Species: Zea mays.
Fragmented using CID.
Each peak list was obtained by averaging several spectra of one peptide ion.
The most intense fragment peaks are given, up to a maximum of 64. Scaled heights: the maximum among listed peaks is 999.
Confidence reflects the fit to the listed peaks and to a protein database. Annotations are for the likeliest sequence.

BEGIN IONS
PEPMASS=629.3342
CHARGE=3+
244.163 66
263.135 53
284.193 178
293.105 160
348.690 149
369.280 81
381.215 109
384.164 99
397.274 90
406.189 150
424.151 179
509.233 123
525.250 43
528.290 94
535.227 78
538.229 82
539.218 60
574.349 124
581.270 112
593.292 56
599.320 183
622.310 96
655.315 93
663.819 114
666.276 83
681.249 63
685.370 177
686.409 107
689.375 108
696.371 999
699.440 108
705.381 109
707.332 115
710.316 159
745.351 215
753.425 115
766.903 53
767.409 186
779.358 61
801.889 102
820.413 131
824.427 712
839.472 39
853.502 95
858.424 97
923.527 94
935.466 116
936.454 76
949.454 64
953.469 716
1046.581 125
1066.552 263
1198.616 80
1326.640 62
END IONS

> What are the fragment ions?
244.163 → y2 +PK
381.215 → y3 +H
528.290 → y4 +F
599.320 → y5 +A
696.371 → y6 +P
348.690 → y6^2
767.409 → y7 +A
824.427 → y8 +G
953.469 → y9 +E
1066.552 → y10 +I
1326.640 → y12 +EM
663.819 → y12^2
745.351 → y13^2 +Y
801.889 → y14^2 +L
858.424 → y15^2 +I
284.193 → b3 +GLI
397.274 → b4 +L
689.375 → b6 +YE
820.413 → b7 +M
935.466 → y9-18
936.454 → y9-17
369.280 → a4
293.105 → YE internal
406.189 → LYE internal
424.151 → YEM internal

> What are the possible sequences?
{"GLILYEMIEGAPAFHPK": 0.99}

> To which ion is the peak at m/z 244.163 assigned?
You are looking at y2 at m/z 244.163, which corresponds to the last 2 residues (PK), charge 1+.

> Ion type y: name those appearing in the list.
y2, y3, y4, y5, y6, y7, y8, y9, y10, y12, y13, y14 and y15.